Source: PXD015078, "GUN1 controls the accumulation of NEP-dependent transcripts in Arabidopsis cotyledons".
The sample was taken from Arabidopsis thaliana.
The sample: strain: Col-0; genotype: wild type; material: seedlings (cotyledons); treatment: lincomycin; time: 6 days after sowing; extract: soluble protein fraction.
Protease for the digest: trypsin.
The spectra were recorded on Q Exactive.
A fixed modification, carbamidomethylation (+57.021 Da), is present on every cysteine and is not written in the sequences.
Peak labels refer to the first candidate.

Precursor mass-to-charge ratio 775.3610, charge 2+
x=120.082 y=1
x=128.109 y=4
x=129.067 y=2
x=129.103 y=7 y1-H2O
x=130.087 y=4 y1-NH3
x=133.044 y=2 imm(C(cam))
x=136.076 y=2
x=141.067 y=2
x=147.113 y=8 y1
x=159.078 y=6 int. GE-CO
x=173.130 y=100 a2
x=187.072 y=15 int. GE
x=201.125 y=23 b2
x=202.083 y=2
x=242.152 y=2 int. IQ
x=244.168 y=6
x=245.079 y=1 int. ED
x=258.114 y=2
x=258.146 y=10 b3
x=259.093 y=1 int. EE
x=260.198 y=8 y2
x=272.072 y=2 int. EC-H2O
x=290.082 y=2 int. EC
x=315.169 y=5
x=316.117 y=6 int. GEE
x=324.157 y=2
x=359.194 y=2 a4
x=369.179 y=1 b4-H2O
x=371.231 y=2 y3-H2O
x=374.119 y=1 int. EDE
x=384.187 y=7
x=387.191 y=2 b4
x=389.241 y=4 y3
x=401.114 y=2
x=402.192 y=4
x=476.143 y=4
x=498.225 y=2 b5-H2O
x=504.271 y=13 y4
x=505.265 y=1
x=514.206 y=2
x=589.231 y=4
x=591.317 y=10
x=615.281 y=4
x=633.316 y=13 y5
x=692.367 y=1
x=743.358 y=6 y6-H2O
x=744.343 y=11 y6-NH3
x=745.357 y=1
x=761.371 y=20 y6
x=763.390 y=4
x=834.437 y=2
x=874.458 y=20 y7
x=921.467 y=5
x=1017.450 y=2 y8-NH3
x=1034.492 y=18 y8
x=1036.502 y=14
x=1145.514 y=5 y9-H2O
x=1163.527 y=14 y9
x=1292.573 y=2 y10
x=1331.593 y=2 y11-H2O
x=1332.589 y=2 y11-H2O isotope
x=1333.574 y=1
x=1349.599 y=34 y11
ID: SIGEECIQEDELK
Probability: 0.99
Modifications: only the fixed ones
Molecular formula: C63H104N16O27S
Calculated monoisotopic mass: 1548.6978 Da
Error: +6.3 ppm
Share of listed intensity explained: 80%
Residues the ladder does not order: S1-I2